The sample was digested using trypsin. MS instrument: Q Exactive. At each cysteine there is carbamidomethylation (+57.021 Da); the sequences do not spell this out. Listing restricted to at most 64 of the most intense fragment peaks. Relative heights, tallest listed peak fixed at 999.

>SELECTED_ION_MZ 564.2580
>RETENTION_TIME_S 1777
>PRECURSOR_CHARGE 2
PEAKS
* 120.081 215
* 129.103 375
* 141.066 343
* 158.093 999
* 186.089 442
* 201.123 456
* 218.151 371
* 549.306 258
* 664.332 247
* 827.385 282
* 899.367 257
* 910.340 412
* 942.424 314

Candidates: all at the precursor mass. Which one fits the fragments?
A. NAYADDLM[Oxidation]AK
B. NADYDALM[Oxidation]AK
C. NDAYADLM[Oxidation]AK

Answer: B
b and y ions with a match: 3 for A, 6 for B and 3 for C.

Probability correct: 99%
Identified fragments:
218.15 y2
549.31 y5
664.33 y6
827.39 y7
942.42 y8
186.09 b2
129.10 y1-H2O
201.12 y2-NH3
158.09 a2